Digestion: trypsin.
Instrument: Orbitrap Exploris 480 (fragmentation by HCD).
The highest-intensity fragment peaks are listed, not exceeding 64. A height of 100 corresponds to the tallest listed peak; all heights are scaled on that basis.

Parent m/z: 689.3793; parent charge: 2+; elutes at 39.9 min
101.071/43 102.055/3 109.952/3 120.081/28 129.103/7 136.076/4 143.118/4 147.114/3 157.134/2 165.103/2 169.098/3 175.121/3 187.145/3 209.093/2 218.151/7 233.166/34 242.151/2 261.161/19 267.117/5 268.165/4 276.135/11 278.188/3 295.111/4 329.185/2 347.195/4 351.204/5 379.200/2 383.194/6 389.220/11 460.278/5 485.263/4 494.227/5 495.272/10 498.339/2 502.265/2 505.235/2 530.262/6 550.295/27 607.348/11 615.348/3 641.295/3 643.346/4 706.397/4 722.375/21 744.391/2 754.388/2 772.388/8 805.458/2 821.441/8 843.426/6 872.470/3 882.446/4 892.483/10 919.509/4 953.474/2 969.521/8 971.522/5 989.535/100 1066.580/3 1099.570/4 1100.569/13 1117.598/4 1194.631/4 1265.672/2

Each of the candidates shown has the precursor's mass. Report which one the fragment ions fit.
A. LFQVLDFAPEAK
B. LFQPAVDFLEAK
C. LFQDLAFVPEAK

B, peptide LFQPAVDFLEAK.

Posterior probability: 0.99
Peak labels: 101.071: imm. Q, 102.055: imm. E, 120.081: imm. F, 129.103: y1-H2O, 147.114: y1, 169.098: internal-PA, 218.151: y2, 233.166: a2, 261.161: b2, 268.165: internal-PAV, 276.135: internal-FQ, 329.185: y3-H2O, 347.195: y3, 383.194: internal-PAVD, 389.220: b3, 460.278: y4, 495.272: y9++, 505.235: internal-DFLE, 530.262: internal-PAVDF, 550.295: y10-H2O++, 607.348: y5, 643.346: internal-PAVDFL, 722.375: y6, 754.388: b7-NH3, 821.441: y7, 892.483: y8, 971.522: y9-H2O, 989.535: y9, 1100.569: y10-NH3, 1117.598: y10